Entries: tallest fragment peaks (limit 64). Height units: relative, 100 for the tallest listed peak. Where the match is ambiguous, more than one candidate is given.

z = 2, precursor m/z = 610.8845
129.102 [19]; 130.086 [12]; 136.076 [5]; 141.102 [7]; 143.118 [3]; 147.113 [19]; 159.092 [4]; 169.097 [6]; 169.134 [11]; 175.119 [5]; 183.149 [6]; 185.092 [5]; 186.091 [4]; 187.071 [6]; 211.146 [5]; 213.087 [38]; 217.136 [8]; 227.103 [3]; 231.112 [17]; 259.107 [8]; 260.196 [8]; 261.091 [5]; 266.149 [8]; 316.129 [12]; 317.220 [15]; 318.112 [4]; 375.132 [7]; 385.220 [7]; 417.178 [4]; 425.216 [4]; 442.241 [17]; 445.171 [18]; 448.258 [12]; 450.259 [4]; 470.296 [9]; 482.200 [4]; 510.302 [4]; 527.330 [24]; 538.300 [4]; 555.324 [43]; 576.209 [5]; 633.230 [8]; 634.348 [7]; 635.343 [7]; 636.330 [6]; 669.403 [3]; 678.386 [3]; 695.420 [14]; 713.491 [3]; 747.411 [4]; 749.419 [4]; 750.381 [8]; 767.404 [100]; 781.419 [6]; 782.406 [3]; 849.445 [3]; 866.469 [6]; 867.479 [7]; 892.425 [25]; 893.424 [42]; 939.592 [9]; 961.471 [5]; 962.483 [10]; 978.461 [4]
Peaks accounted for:
147.11,y1 +K
260.20,y2 +I
713.49,y7
939.59,y9 +PE
470.30,y9^2
211.15,b2 +IP
678.39,b7
749.42,b8 +A
129.10,y1-H2O
130.09,y1-NH3
183.15,a2
Match: IPAPELGAIVIK (fairly high, 90%)
PTMs: none; Calculated monoisotopic mass: 1219.7540 Da; Error: +0.4 ppm; Matched intensity: 14%; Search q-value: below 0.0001; Protein match: Acetyl-CoA acetyltransferase (Acetoacetyl-CoA thiolase) (phaA, Q1LNN6); Protein's organism: Cupriavidus metallidurans; Precursor neutral mass: 1219.754 Da; Order not fixed by the main ion series: I1-P2, P4-E5, L6-G7, I9-V10

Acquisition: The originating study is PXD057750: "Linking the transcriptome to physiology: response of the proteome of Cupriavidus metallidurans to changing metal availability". Species of origin: Cupriavidus metallidurans CH34. Sample details: medium: Tris-buffered mineral salt medium with sodium gluconate. Proteolytic enzyme: trypsin. Mass spectrometer Orbitrap Exploris 480, fragmentation HCD.